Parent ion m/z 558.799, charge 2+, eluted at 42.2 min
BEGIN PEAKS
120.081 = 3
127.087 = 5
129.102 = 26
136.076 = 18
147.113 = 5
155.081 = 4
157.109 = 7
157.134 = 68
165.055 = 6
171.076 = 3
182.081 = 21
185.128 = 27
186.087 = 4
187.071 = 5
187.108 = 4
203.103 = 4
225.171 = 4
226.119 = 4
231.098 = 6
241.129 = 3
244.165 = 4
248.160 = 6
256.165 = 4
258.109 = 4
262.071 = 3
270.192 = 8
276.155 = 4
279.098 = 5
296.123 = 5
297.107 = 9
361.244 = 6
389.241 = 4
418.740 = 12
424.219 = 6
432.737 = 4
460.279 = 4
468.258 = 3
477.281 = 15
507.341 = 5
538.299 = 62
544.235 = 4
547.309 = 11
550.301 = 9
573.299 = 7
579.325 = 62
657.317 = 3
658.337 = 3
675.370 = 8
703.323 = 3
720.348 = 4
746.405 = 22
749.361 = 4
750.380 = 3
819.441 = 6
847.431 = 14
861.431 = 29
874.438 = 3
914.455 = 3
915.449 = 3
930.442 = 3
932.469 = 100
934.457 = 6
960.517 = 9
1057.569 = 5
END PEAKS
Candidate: AIADAQSAIEK 99%
Elemental formula: C47H81N13O18; Calculated monoisotopic mass: 1115.5823 Da; Precursor neutral mass: 1115.583 Da; Residues whose order the peaks leave open: A1-I2
Identified fragments:
mz,ion
129.102,y1-H2O
147.113,y1
157.134,a2
185.128,b2
187.071,int AD
256.165,b3
258.109,int ADA
276.155,y2
389.241,y3
424.219,b5-H2O
460.279,y4
547.309,y5
657.317,b7
658.337,y6-NH3
675.370,y6
746.405,y7
861.431,y8
914.455,y9-H2O
915.449,y9-NH3
932.469,y9

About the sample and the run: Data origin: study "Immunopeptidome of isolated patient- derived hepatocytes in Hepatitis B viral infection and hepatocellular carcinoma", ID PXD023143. Source species: Homo sapiens. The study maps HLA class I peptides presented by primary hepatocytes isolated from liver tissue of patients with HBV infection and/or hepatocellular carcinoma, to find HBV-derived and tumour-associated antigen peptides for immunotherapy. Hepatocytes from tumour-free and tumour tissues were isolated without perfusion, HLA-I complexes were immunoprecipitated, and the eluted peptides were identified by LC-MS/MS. Conditions of this sample: extract: HLA-I bound peptides (immunoprecipitation). Peptides analyzed as is, no protease digest. Note that the data were acquired on Orbitrap Fusion Lumos with HCD fragmentation.